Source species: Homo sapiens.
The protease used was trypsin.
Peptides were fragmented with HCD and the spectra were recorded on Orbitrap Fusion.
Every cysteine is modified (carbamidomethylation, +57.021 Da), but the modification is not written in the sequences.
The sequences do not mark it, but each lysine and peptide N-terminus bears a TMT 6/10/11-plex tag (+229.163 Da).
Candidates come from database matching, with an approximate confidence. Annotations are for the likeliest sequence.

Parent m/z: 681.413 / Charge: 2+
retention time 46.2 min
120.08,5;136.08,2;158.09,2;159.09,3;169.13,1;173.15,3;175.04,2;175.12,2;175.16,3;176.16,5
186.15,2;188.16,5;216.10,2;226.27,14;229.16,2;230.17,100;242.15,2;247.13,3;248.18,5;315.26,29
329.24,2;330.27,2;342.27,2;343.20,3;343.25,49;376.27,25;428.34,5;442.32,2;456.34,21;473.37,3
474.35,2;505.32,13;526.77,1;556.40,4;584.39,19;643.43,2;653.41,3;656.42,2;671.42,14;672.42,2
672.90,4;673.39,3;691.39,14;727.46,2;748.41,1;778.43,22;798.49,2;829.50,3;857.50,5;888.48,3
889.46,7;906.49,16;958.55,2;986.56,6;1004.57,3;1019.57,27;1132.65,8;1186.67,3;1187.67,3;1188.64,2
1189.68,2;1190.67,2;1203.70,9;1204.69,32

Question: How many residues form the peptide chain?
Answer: Its length is 7 residues.

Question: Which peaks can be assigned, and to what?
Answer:
376.27: y1+ +K
505.32: y2+ +E
691.39: y3+ +W
778.43: y4+ +S
906.49: y5+ +Q
1019.57: y6+ +I
343.25: b1+ +I
456.34: b2+ +I
584.39: b3+ +Q
671.42: b4+ +S
857.50: b5+ +W
673.39: y3-H2O+
888.48: y5-H2O+
889.46: y5-NH3+
653.41: b4-H2O+
315.26: a1+
428.34: a2+
556.40: a3+
643.43: a4+
672.90: p-NH3++
216.10: internal-QS
242.15: internal-IQ
159.09: Imm-W
230.17: cleaved tag

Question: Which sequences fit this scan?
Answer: IIQSWEK
Conf.: 99%
Runners-up: n/a